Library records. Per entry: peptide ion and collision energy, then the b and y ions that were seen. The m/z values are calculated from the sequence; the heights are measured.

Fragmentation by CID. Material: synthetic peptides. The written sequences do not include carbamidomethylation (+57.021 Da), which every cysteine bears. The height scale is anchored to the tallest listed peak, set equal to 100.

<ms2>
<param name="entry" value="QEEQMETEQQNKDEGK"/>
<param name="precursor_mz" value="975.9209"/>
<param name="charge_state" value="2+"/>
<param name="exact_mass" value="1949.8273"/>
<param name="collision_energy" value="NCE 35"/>
<x>333.177 387.151 448.204 576.299 646.250 653.299 690.342 718.820 775.293 782.849 818.400 847.370 874.357 876.340 902.868 911.892 946.459 1005.383 1075.501 1133.442 1176.549 1261.500 1305.592 1375.543 1436.632 1503.638 1564.691 1618.665 1693.733 1747.708</x>
<abundance>33 5 28 22 13 3 42 26 2 26 38 74 6 11 31 37 69 12 49 10 100 6 38 4 42 7 4 26 6 12</abundance>
<label>"y(3)" "b(3)" "y(4)" "y(5)" "b(5)" "y(11)^2+" "y(6)" "y(12)^2+" "b(6)" "y(13)^2+" "y(7)" "y(14)^2+" "b(14)^2+" "b(7)" "b(15)^2+" "y(15)^2+" "y(8)" "b(8)" "y(9)" "b(9)" "y(10)" "b(10)" "y(11)" "b(11)" "y(12)" "b(12)" "y(13)" "b(13)" "y(14)" "b(14)"</label>
</ms2>

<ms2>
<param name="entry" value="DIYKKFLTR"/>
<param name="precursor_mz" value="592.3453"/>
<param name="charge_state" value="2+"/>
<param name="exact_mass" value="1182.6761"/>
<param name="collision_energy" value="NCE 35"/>
<x>175.119 229.118 276.167 332.711 389.251 392.182 396.758 398.224 454.766 478.290 505.289 520.277 534.832 536.319 648.372 664.414 792.509 795.440 908.524 955.572 1009.572</x>
<abundance>6 8 6 1 12 7 13 1 1 87 1 3 71 72 8 100 35 3 3 18 4</abundance>
<label>"y(1)" "b(2)" "y(2)" "y(5)^2+" "y(3)" "b(3)" "y(6)^2+" "b(6)^2+" "b(7)^2+" "y(7)^2+" "b(8)^2+" "b(4)" "y(8)^2+" "y(4)" "b(5)" "y(5)" "y(6)" "b(6)" "b(7)" "y(7)" "b(8)"</label>
</ms2>

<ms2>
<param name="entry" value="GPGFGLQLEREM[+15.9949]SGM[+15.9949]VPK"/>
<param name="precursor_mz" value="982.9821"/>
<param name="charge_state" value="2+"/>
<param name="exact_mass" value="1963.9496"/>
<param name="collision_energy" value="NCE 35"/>
<x>343.234 359.171 416.193 490.269 528.285 529.277 547.291 598.276 634.323 657.336 666.324 709.840 718.847 738.351 770.420 775.389 781.358 811.869 861.403 877.434 899.462 905.945 910.401 954.471 1055.563 1066.502 1184.606 1195.545 1308.629 1331.641 1418.673 1436.687 1475.695 1549.771 1606.793 1622.730 1721.799 1810.883 1818.851</x>
<abundance>11 2 5 2 5 5 12 2 11 11 3 5 7 11 15 9 17 31 100 21 22 82 52 12 19 35 32 10 13 16 14 6 10 2 2 16 89 1 1</abundance>
<label>"y(3)" "b(4)" "b(5)" "y(4)" "b(10)^2+" "b(6)" "y(5)" "y(10)^2+" "y(6)" "b(7)" "b(12)^2+" "b(13)^2+" "y(12)^2+" "b(14)^2+" "b(8)" "y(13)^2+" "y(7)" "b(15)^2+" "b(16)^2+" "y(15)^2+" "b(9)" "y(16)^2+" "y(8)" "y(17)^2+" "b(10)" "y(9)" "b(11)" "y(10)" "y(11)" "b(12)" "b(13)" "y(12)" "b(14)" "y(13)" "y(14)" "b(15)" "b(16)" "y(16)" "b(17)"</label>
</ms2>

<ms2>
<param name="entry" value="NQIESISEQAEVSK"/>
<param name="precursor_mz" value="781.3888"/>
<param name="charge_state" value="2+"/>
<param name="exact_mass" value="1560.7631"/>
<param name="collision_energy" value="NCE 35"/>
<x>234.145 243.109 333.213 356.193 439.217 462.256 485.235 533.293 539.275 572.267 603.796 660.338 661.352 685.352 724.367 772.384 790.394 877.426 901.426 990.510 1029.485 1077.542 1100.522 1206.585 1229.564 1319.669 1328.633 1415.665</x>
<abundance>5 13 12 24 1 15 17 15 2 5 1 2 15 14 1 37 20 100 5 21 8 53 14 67 18 48 29 5</abundance>
<label>"y(2)" "b(2)" "y(3)" "b(3)" "y(8)^2+" "y(4)" "b(4)" "y(5)" "y(10)^2+" "b(5)" "y(11)^2+" "y(12)^2+" "y(6)" "b(6)" "y(13)^2+" "b(7)" "y(7)" "y(8)" "b(8)" "y(9)" "b(9)" "y(10)" "b(10)" "y(11)" "b(11)" "y(12)" "b(12)" "b(13)"</label>
</ms2>

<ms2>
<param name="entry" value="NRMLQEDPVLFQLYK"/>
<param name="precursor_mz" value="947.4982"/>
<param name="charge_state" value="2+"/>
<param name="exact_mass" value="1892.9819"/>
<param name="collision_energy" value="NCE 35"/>
<x>271.151 310.176 402.192 423.260 444.206 492.732 504.300 515.276 542.266 551.319 598.808 626.335 643.334 672.342 690.364 698.387 736.372 746.906 772.377 792.914 811.471 812.426 874.445 887.404 890.477 910.540 984.457 1007.592 1083.525 1122.619 1196.609 1251.662 1343.678 1379.721 1471.736 1492.805 1584.820 1623.845 1747.884</x>
<abundance>1 4 1 6 1 2 1 3 2 5 5 1 4 8 1 13 6 1 10 15 9 5 3 100 2 2 1 71 16 6 21 2 13 1 8 1 12 2 4</abundance>
<label>"b(2)" "y(2)" "b(3)" "y(3)" "b(7)^2+" "b(8)^2+" "y(8)^2+" "b(4)" "b(9)^2+" "y(4)" "b(10)^2+" "y(10)^2+" "b(5)" "b(11)^2+" "y(11)^2+" "y(5)" "b(12)^2+" "y(12)^2+" "b(6)" "b(13)^2+" "y(6)" "y(13)^2+" "b(14)^2+" "b(7)" "y(14)^2+" "y(7)" "b(8)" "y(8)" "b(9)" "y(9)" "b(10)" "y(10)" "b(11)" "y(11)" "b(12)" "y(12)" "b(13)" "y(13)" "b(14)"</label>
</ms2>

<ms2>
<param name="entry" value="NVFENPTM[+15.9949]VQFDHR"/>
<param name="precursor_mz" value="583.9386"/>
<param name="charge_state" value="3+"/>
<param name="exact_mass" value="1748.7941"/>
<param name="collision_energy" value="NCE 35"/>
<x>175.119 214.106 214.119 312.178 351.670 361.187 401.204 427.205 474.721 490.230 525.245 573.772 574.273 604.273 630.793 695.314 701.325 702.332 788.348 801.400 802.373 818.383 948.436 949.408 1048.477 1049.483 1146.536 1260.579 1438.631</x>
<abundance>1 78 78 5 1 37 2 2 3 13 2 43 43 4 48 100 1 4 1 2 2 8 1 1 1 1 1 1 1</abundance>
<label>"y(1)" "y(3)^2+" "b(2)" "y(2)" "y(5)^2+" "b(3)" "y(6)^2+" "y(3)" "y(7)^2+" "b(4)" "y(8)^2+" "y(9)^2+" "y(4)" "b(5)" "y(10)^2+" "y(11)^2+" "b(6)" "y(5)" "b(13)^2+" "y(6)" "b(7)" "y(13)^2+" "y(7)" "b(8)" "b(9)" "y(8)" "y(9)" "y(10)" "b(12)"</label>
</ms2>

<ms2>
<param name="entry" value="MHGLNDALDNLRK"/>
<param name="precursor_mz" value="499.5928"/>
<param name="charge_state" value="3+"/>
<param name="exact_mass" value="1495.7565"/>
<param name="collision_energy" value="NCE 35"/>
<x>147.113 220.110 265.674 269.107 303.214 323.188 326.128 334.645 370.163 379.730 415.248 416.298 439.212 472.762 484.219 529.783 530.341 541.240 553.255 586.325 597.782 614.836 645.368 668.282 675.833 683.365 739.319 758.452 829.489 852.403 944.516 967.430 1058.559 1081.473 1171.643</x>
<abundance>1 1 4 21 1 2 2 1 2 3 13 3 1 2 2 2 6 1 1 4 1 100 10 6 3 23 7 3 2 1 1 2 1 1 1</abundance>
<label>"y(1)" "b(4)^2+" "y(4)^2+" "b(2)" "y(2)" "y(5)^2+" "b(3)" "b(6)^2+" "b(7)^2+" "y(6)^2+" "y(7)^2+" "y(3)" "b(4)" "y(8)^2+" "b(9)^2+" "y(9)^2+" "y(4)" "b(10)^2+" "b(5)" "y(10)^2+" "b(11)^2+" "y(11)^2+" "y(5)" "b(6)" "b(12)^2+" "y(12)^2+" "b(7)" "y(6)" "y(7)" "b(8)" "y(8)" "b(9)" "y(9)" "b(10)" "y(10)"</label>
</ms2>

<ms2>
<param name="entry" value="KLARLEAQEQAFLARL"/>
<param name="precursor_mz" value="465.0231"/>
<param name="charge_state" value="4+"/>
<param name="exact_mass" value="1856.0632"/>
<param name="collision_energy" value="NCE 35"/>
<x>132.102 157.113 157.115 180.124 235.166 236.666 237.822 242.186 261.501 288.203 291.708 304.187 310.200 313.223 345.719 347.201 356.229 359.240 391.748 409.748 413.567 455.777 469.325 472.324 474.269 515.623 523.963 539.302 575.997 582.409 584.328 619.846 690.430 693.380 711.451 749.922 782.488 785.441 808.449 818.488 863.492 910.547 947.531 1039.589</x>
<abundance>1 1 1 1 1 4 1 1 2 2 1 1 20 1 5 3 1 34 1 2 2 5 1 48 3 1 2 1 8 1 31 100 13 39 10 1 1 1 1 1 1 1 1 1</abundance>
<label>"y(1)" "b(4)^3+" "b(3)^2+" "y(3)^2+" "b(4)^2+" "y(4)^2+" "b(6)^3+" "b(2)" "b(7)^3+" "y(2)" "b(5)^2+" "b(8)^3+" "y(5)^2+" "b(3)" "y(6)^2+" "b(9)^3+" "b(6)^2+" "y(3)" "b(7)^2+" "y(7)^2+" "b(11)^3+" "b(8)^2+" "b(4)" "y(4)" "y(8)^2+" "y(13)^3+" "b(14)^3+" "y(14)^3+" "b(15)^3+" "b(5)" "b(10)^2+" "b(11)^2+" "y(6)" "b(12)^2+" "b(6)" "b(13)^2+" "b(7)" "b(14)^2+" "y(14)^2+" "y(7)" "b(15)^2+" "b(8)" "y(8)" "b(9)"</label>
</ms2>

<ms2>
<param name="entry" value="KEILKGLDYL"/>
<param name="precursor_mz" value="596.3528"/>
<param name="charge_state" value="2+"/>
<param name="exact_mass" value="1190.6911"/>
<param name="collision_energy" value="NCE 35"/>
<x>258.145 295.165 335.218 371.229 410.192 411.242 449.274 484.313 530.805 532.305 580.298 612.408 669.429 708.393 782.513 821.477 897.540 934.561 1060.604 1063.603</x>
<abundance>19 34 1 27 4 1 31 39 79 2 8 30 5 32 26 37 56 77 8 100</abundance>
<label>"b(2)" "y(2)" "b(6)^2+" "b(3)" "y(3)" "y(7)^2+" "b(8)^2+" "b(4)" "b(9)^2+" "y(9)^2+" "y(5)" "b(5)" "b(6)" "y(6)" "b(7)" "y(7)" "b(8)" "y(8)" "b(9)" "y(9)"</label>
</ms2>

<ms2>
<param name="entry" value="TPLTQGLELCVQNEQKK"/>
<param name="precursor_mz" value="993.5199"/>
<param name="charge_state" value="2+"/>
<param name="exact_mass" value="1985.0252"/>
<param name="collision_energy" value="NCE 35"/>
<x>312.192 403.266 413.239 517.258 532.309 541.298 573.800 598.320 638.322 646.352 694.864 711.404 723.375 774.410 787.404 837.928 840.446 873.479 894.470 942.996 953.530 1033.510 1113.561 1146.594 1212.629 1275.636 1340.688 1388.720 1445.742 1454.731 1573.800 1583.773 1674.848 1711.832 1787.932 1839.927</x>
<abundance>6 8 9 1 7 15 1 6 3 34 12 15 11 36 9 99 33 43 53 36 30 100 11 97 22 95 20 23 98 8 23 11 18 11 7 1</abundance>
<label>"b(3)" "y(3)" "b(4)" "y(8)^2+" "y(4)" "b(5)" "y(9)^2+" "b(6)" "y(10)^2+" "y(5)" "y(11)^2+" "b(7)" "y(12)^2+" "y(6)" "y(13)^2+" "y(14)^2+" "b(8)" "y(7)" "y(15)^2+" "y(16)^2+" "b(9)" "y(8)" "b(10)" "y(9)" "b(11)" "y(10)" "b(12)" "y(11)" "y(12)" "b(13)" "y(13)" "b(14)" "y(14)" "b(15)" "y(15)" "b(16)"</label>
</ms2>